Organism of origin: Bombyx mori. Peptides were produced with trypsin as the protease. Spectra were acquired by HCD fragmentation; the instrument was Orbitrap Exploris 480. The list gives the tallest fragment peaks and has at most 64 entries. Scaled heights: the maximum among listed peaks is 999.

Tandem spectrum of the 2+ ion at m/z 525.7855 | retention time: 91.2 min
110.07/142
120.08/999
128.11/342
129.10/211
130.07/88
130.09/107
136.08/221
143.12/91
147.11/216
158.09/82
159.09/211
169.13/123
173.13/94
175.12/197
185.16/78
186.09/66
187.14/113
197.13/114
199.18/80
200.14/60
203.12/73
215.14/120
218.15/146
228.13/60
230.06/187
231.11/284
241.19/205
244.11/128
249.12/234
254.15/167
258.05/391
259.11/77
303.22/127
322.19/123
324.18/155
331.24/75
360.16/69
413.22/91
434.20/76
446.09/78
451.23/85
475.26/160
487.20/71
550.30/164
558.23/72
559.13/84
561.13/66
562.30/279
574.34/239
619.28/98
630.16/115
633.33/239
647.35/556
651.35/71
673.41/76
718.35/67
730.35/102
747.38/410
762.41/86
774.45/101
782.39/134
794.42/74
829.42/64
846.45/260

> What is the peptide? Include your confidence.
EFTVGWIAK (firm, 99%)

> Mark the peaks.
120.08 immonium F, 129.10 y1-H2O, 130.09 y1-NH3, 147.11 y1, 159.09 immonium W, 200.14 y2-H2O, 218.15 y2, 249.12 a2, 259.11 b2-H2O, 331.24 y3, 360.16 b3-H2O, 574.34 y5, 673.41 y6, 774.45 y7

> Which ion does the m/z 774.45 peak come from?
Peak m/z 774.45 -> y7: the last 7 residues (TVGWIAK), charge 1+.

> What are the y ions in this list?
y1, y2, y3, y5, y6 and y7.